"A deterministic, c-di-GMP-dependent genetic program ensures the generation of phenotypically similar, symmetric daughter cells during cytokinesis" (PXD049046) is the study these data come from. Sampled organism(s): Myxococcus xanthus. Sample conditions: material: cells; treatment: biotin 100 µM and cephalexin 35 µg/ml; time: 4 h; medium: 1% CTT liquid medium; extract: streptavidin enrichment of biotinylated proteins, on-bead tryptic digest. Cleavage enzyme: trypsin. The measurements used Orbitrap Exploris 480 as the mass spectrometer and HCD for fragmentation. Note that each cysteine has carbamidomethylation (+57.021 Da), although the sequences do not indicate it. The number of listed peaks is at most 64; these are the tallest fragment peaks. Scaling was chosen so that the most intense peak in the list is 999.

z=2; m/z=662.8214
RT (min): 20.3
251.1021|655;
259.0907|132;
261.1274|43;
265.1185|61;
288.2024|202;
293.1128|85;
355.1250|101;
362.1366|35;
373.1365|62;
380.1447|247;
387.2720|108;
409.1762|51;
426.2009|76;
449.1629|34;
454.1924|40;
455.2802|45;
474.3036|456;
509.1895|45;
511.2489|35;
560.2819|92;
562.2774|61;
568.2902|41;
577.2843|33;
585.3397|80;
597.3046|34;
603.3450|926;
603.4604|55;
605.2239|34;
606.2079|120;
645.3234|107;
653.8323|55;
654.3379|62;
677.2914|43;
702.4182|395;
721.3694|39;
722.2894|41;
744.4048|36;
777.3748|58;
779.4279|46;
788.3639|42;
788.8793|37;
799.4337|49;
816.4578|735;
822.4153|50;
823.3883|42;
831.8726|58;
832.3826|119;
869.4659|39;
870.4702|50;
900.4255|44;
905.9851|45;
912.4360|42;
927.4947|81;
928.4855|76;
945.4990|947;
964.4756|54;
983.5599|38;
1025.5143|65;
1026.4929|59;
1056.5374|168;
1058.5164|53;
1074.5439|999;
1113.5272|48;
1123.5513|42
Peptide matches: {"SYEENVESVIR": "near certain"}
Mods: none
Molecular formula: C56H89N15O22
Error: -1.8 ppm
Bonds covered: 8 of 10
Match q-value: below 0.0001
Fragment assignments: 288.2024 y2 +IR; 387.2720 y3 +V; 474.3036 y4 +S; 603.3450 y5 +E; 702.4182 y6 +V; 816.4578 y7 +N; 945.4990 y8 +E; 1074.5439 y9 +E; 251.1021 b2 +SY; 380.1447 b3 +E; 509.1895 b4 +E; 585.3397 y5-18; 799.4337 y7-17; 927.4947 y8-18; 1056.5374 y9-18; 362.1366 b3-18; 605.2239 b5-18; 606.2079 b5-17; 259.0907 int(EE); 265.1185 int(YE-28); 293.1128 int(YE); 355.1250 int(EEN-18); 373.1365 int(EEN)